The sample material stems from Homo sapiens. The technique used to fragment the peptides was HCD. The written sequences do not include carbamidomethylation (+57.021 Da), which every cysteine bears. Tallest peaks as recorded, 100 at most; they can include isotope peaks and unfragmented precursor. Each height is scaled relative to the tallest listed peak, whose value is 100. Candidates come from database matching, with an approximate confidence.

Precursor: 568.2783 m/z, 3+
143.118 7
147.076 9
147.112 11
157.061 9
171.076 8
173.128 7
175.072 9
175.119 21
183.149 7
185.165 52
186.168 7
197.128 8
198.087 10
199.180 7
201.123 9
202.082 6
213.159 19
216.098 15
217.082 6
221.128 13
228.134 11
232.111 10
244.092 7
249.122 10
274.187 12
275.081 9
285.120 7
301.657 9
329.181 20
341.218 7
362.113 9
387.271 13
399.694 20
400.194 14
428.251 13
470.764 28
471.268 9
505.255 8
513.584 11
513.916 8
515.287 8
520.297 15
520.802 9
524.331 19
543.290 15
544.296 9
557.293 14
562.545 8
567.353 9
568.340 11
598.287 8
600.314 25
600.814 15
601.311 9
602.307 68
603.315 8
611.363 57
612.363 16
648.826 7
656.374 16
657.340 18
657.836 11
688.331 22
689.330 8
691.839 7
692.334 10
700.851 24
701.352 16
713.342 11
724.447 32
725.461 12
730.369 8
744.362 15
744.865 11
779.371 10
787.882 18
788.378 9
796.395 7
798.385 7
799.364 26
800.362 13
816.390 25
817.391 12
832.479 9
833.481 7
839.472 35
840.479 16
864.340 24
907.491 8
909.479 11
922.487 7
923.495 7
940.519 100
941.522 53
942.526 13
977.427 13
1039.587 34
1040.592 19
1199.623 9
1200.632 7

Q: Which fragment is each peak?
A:
147.076,int. SS-CO
157.061,int. SS-H2O
173.128,int. VT-CO
175.072,int. SS
175.119,y_1+
185.165,int. LV-CO
186.168,int. LV-CO 13C
198.087,b_3-H2O+
201.123,int. VT
202.082,int. SN
213.159,int. LV
216.098,b_3+
217.082,int. TD
274.187,y_2+
275.081,int. NC
285.120,b_4-H2O+
362.113,int. SNC
387.271,y_3+
470.764,y_8++
471.268,y_8++ 13C
520.297,y_9++
520.802,y_9++ 13C
524.331,y_4+
600.314,y_10++
600.814,y_10++ 13C
601.311,y_10++ 13C2
611.363,y_5+
612.363,y_5+ 13C
648.826,y_11-NH3++
657.340,y_11++
657.836,y_11++ 13C
691.839,y_12-H2O++
692.334,y_12-NH3++
700.851,y_12++
701.352,y_12++ 13C
724.447,y_6+
744.362,y_13++
744.865,y_13++ 13C
779.371,y_14-NH3++
787.882,y_14++
788.378,y_14++ 13C
839.472,y_7+
840.479,y_7+ 13C
940.519,y_8+
941.522,y_8+ 13C
942.526,y_8+ 13C2
1039.587,y_9+
1040.592,y_9+ 13C
1199.623,y_10+
1200.632,y_10+ 13C

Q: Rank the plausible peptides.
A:
#1 GASSSNCVTDISHLVR (confidence 0.99)

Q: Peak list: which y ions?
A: y1, y2, y3, y4, y5, y6, y7, y8, y9, y10, y11, y12, y13 and y14.